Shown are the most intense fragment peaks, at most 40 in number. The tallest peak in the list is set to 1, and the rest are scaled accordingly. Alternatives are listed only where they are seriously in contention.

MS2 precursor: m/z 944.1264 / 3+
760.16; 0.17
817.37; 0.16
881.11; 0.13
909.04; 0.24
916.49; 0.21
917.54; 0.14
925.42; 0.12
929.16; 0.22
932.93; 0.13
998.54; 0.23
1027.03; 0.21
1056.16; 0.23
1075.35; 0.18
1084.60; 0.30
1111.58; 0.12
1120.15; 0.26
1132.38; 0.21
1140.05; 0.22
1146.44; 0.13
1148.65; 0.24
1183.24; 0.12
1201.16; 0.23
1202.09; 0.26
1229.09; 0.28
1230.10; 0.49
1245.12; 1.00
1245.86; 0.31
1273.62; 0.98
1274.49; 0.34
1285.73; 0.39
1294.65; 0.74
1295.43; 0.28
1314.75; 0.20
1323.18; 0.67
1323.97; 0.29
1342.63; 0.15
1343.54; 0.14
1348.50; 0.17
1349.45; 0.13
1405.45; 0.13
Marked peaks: 817.37 = y(6) | 881.11 = y(15)++ | 916.49 = y(7) | 917.54 = y(7) iso1 | 925.42 = y(23)+++ | 998.54 = b(18)-H2O++ | 1027.03 = y(17)++ | 1084.60 = y(18)++ | 1148.65 = y(19)++ | 1229.09 = b(21)++ | 1230.10 = y(20)++ | 1273.62 = y(21)++ | 1285.73 = b(22)++ | 1294.65 = b(11)-H2O | 1323.18 = y(22)++ | 1342.63 = b(23)++
Shortlist:
#1 GKVSYQDYEIEISDASEVEK[Carbamidomethyl]EINK (prob. 0.45)
#2 GKVSYQDYEIEISDASEVE[Carbamidomethyl]KEINK (prob. 0.10)
#3 GKVSYQDYEIEISDASEVEKE[Carbamidomethyl]INK (prob. 0.10)

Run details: This one is from Homo sapiens. Digestion was done with trypsin. Instrument used: LTQ Orbitrap Velos. The fragment scans are low resolution (about ±0.5 m/z).